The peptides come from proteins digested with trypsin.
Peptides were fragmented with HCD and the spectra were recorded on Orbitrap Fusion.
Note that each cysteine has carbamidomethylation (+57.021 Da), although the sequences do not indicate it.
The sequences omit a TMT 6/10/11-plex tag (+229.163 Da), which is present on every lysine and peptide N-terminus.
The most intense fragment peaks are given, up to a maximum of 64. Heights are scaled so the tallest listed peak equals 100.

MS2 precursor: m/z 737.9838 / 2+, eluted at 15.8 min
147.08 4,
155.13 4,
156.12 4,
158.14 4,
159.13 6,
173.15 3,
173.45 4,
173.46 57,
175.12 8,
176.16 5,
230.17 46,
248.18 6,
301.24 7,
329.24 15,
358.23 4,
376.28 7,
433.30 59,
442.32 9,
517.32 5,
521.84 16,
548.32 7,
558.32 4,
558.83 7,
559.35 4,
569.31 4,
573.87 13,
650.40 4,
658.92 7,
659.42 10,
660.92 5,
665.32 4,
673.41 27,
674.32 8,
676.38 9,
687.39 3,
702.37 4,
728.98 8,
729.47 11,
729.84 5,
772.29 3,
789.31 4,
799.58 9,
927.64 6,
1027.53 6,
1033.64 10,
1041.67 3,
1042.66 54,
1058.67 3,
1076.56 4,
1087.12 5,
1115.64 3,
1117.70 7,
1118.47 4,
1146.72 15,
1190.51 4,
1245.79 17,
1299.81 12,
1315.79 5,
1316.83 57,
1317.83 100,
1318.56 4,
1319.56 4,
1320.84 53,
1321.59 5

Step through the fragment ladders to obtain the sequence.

The precursor appears at m/z 737.9838 with charge 2+; its neutral mass is 1473.953 Da.

For the y series, read from the C-terminus and start from water plus a proton (19.018):
y1 376.28: +357.26 = K(+229.16)
y2 433.30: +57.02 = G
y3 548.32: +115.02 = D
y4 676.38: +128.06 = Q
y5 1033.64: +357.26 = K(+229.16)
y6 1146.72: +113.08 = L/I
Step from the final y ion to the whole peptide (MH+): 328.24 = V with the terminal +229.16

b ladder as read from the N-terminus, with a proton (1.007) as the base:
b1 329.24: +328.23 = V with the terminal +229.16
b2 442.32: +113.08 = L/I
b3 799.58: +357.26 = K(+229.16)
b4 927.64: +128.06 = Q
b5 1042.66: +115.02 = D
Last b ion to whole peptide (MH+, less water): 414.29 = a gap that could be G + K(+229.16)

Matched to VLKQDGK, 1473.949 Da calc. Telling L from I takes more than these masses.

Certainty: very high
Marked peaks: y2 at 433.30, b5 at 1042.66, whole tag at 230.17, b5(2+) at 521.84, y6 at 1146.72, b1 at 329.24, y6(2+) at 573.87, precursor-17(2+) at 729.47, y5 at 1033.64, y4 at 676.38, b3 at 799.58, b2 at 442.32, precursor-18(2+) at 728.98, y3 at 548.32, a1 at 301.24, y1 at 376.28, b4 at 927.64, y5(2+) at 517.32